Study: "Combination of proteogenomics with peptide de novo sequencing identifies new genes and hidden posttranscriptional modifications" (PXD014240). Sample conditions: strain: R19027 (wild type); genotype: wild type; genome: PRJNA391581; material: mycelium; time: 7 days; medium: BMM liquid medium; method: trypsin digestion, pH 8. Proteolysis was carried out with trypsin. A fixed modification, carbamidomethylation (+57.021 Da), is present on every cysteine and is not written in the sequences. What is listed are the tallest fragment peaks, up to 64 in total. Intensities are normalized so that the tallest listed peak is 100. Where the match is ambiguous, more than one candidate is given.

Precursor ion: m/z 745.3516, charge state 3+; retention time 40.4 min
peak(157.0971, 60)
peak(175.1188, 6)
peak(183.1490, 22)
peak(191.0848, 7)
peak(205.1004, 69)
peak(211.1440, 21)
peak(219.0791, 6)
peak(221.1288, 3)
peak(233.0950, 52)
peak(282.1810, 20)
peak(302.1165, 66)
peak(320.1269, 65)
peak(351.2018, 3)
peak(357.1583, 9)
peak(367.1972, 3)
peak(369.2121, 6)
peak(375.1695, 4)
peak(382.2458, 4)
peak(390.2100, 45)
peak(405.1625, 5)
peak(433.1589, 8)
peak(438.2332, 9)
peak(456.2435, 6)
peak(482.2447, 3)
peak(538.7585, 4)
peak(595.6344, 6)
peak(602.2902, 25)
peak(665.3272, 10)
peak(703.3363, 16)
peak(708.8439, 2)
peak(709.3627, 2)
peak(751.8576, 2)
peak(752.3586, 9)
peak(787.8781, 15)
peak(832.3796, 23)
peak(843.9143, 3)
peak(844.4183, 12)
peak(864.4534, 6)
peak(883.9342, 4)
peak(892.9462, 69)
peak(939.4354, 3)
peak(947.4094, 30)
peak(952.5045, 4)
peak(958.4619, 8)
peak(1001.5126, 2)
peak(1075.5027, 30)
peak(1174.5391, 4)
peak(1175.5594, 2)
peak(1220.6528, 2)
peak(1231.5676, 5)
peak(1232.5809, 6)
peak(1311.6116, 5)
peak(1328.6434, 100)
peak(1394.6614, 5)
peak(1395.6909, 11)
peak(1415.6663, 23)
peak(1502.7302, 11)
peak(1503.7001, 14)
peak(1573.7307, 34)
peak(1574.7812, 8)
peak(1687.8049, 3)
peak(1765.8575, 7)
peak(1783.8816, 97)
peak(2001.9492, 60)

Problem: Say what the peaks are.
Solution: {"y(1)": 175.1188, "y(4)": 390.2100, "y(6)": 602.2902, "y(7)": 703.3363, "y(8)": 832.3796, "y(9)": 947.4094, "y(10)": 1075.5027, "y(13)": 1328.6434, "y(14)": 1415.6663, "y(15) 2+": 751.8576, "y(16)": 1573.7307, "y(17) 2+": 843.9143, "y(18)": 1783.8816, "y(20)": 2001.9492, "b(2)": 233.0950, "b(3)": 320.1269, "y(13)-NH3": 1311.6116, "y(18)-H2O": 1765.8575, "y(18)-NH3 2+": 883.9342, "b(3)-H2O": 302.1165, "b(4)-H2O": 433.1589, "a(2)": 205.1004, "GV internal": 157.0971, "PL-CO internal": 183.1490, "MS-CO internal": 191.0848, "PL internal": 211.1440, "MS internal": 219.0791, "PLA internal": 282.1810, "PLAS internal": 369.2121, "PGVK internal": 382.2458, "PLASS internal": 456.2435}

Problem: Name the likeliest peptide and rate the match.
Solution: TMSMPLASSPGVKDETPDGSAR (prob. 0.99)

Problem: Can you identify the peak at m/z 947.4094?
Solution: The peak at m/z 947.4094 belongs to y(9), i.e. the last 9 residues (DETPDGSAR), charge 1+.

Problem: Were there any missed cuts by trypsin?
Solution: Yes; the enzyme missed 1, after K13.